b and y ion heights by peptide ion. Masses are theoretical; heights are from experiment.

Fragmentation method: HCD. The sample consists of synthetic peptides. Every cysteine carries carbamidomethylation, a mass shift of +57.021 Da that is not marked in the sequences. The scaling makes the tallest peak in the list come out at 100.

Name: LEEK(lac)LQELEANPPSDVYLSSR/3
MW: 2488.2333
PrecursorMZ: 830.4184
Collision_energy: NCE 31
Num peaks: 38
175.0951 1 y3++
175.1190 20 y1
243.1339 15 b2
343.1920 2 b5++
349.1830 8 y3
372.1765 12 b3
407.2213 4 b6++
462.2671 4 y4
471.7426 8 b7++
512.2589 10 y9++
528.2846 3 b8++
560.7853 100 y10++
572.2926 12 b4
592.8059 7 b9++
617.8068 1 y11++
625.3304 16 y5
628.3245 2 b10++
653.3253 1 y12++
685.3767 12 b5
724.3988 6 y6
782.3987 1 b13++
813.4352 14 b6
839.4258 4 y7
926.4578 10 y8
942.4778 20 b7
1014.4940 4 b17++
1023.5106 30 y9
1055.5619 8 b8
1059.5393 1 y18++
1114.5521 1 b19++
1120.5634 41 y10
1184.6045 2 b9
1188.5819 3 y20++
1234.6062 5 y11
1305.6433 4 y12
1369.6846 1 b11
1434.6859 1 y13
1676.8126 1 y15

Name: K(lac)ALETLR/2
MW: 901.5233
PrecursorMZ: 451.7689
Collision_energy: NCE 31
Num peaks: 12
175.1190 30 y1
272.1605 35 b2
288.2030 4 y2
308.1711 1 b5++
316.1923 1 y5++
385.2445 16 b3
389.2507 17 y3
514.2871 2 b4
518.2933 30 y4
631.3774 100 y5
702.4145 59 y6
728.4189 1 b6

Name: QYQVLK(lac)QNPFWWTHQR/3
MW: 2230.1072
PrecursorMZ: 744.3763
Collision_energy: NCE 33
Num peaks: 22
175.1190 34 y1
292.1292 23 b2
303.1775 25 y2
364.1854 5 y5++
420.1878 18 b3
440.2365 23 y3
457.2250 6 y6++
519.2562 10 b4
541.2841 47 y4
579.2856 24 y8++
632.3402 7 b5
636.3071 11 y9++
700.3364 6 y10++
727.3634 98 y5
800.3944 11 y11++
856.9364 13 y12++
913.4427 97 y6
1060.5111 26 y7
1157.5640 100 y8
1271.6068 44 y9
1399.6654 21 y10
1712.8656 5 y12

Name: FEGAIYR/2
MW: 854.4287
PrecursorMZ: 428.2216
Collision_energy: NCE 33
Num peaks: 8
175.1190 100 y1
277.1183 9 b2
334.1397 9 b3
338.1823 17 y2
451.2664 7 y3
522.3035 5 y4
579.3250 95 y5
708.3675 32 y6

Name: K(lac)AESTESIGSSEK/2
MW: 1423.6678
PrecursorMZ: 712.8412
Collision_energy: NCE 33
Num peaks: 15
147.1128 27 y1
272.1605 70 b2
276.1554 7 y2
363.1874 17 y3
401.2031 67 b3
450.2195 18 y4
488.2351 8 b4
507.2409 71 y5
620.3250 24 y6
707.3570 39 y7
836.3996 29 y8
937.4473 48 y9
1024.4794 71 y10
1153.5219 100 y11
1224.5590 51 y12

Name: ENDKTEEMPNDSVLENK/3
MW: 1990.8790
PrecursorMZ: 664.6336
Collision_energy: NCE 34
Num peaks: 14
147.1128 50 y1
244.0928 34 b2
261.1557 58 y2
390.1983 24 y3
503.2824 62 y4
508.2564 82 y9++
638.2979 15 y11++
689.3828 29 y6
717.3050 14 b6
804.4098 58 y7
846.3476 47 b7
918.4527 68 y8
977.3881 22 b8
1015.5055 100 y9

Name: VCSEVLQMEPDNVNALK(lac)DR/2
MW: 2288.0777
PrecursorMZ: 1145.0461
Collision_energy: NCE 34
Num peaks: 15
175.1190 25 y1
290.1459 7 y2
490.2620 12 y3
603.3461 7 y4
674.3832 4 y5
788.4261 14 y6
801.3831 3 y13++
887.4945 3 y7
1001.5374 26 y8
1116.5643 4 y9
1213.6172 100 y10
1342.6598 28 y11
1473.7002 34 y12
1601.7588 13 y13
1714.8429 12 y14

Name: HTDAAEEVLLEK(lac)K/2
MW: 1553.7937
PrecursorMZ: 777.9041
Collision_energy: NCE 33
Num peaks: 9
147.1128 100 y1
239.1139 28 b2
354.1408 10 b3
425.1779 10 b4
496.2150 9 b5
853.3687 29 b8
966.4527 11 b9
1079.5367 12 b10
1208.5793 11 b11

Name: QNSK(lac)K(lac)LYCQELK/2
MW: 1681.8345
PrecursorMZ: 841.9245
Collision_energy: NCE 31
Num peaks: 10
147.1128 60 y1
243.1088 62 b2
260.1969 40 y2
330.1408 37 b3
389.2395 16 y3
517.2980 29 y4
530.2569 52 b4
730.3730 11 b5
843.4570 100 b6
1006.5204 2 b7

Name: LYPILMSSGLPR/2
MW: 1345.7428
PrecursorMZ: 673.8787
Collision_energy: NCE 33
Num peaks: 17
175.1190 12 y1
272.1717 10 y2
277.1547 10 b2
374.2074 5 b3
385.2558 1 y3
442.2773 5 y4
487.2786 2 y9++
487.2915 2 b4
529.3093 11 y5
535.8050 17 y10++
600.3755 1 b5
616.3413 37 y6
617.3367 14 y11++
747.3818 59 y7
860.4658 100 y8
973.5499 21 y9
1070.6027 58 y10

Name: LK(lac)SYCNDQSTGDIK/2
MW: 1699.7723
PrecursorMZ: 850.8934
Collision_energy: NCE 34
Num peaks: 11
147.1128 24 y1
260.1969 41 y2
314.2074 100 b2
375.2238 10 y3
401.2395 48 b3
432.2453 26 y4
533.2930 26 y5
620.3250 41 y6
748.3835 22 y7
863.4105 20 y8
977.4534 38 y9

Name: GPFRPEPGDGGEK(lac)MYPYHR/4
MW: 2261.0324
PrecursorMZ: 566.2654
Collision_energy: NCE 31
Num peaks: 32
155.0815 10 b2
175.1190 75 y1
229.6292 2 b4++
278.1555 12 b5++
286.6506 27 y4++
312.1779 18 y2
342.6768 24 b6++
368.1823 23 y5++
391.2032 7 b7++
418.1975 12 y9+++
433.7025 3 y6++
437.2047 15 y10+++
458.2510 13 b4
475.2412 9 y3
505.7382 5 b10++
533.7606 13 y7++
555.3038 8 b5
572.2939 100 y4
598.7702 4 b12++
684.3464 63 b6
698.8282 8 b13++
703.3267 10 y17+++
735.3573 44 y5
741.3275 3 y12++
789.8539 18 y13++
845.8801 3 b15++
866.3978 35 y6
1010.4690 2 b10
1044.4677 2 b18++
1066.5139 4 y7
1067.4905 7 b11
1196.5331 2 b12

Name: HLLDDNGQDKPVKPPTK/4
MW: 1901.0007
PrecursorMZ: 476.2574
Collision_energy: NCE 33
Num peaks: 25
147.1128 34 y1
221.6366 30 y4++
240.1343 10 b4++
248.1605 12 y2
251.1503 57 b2
256.1656 3 y7+++
345.2133 31 y3
364.2343 16 b3
383.1799 2 b7++
383.7447 10 y7++
442.2660 100 y4
447.7922 4 y8++
479.2613 27 b4
505.3057 4 y9++
570.3610 11 y5
594.2882 38 b5
597.8457 13 y11++
654.8671 3 y12++
669.4294 5 y6
765.3526 10 b7
766.4822 38 y7
779.4046 2 b14++
893.4112 3 b8
1008.4381 6 b9
1009.6041 3 y9

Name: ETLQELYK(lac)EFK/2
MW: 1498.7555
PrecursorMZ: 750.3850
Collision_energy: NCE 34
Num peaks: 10
147.1128 57 y1
231.0975 36 b2
294.1812 43 y2
423.2238 38 y3
623.3399 82 y4
786.4033 99 y5
899.4873 74 y6
1028.5299 100 y7
1156.5885 44 y8
1269.6725 49 y9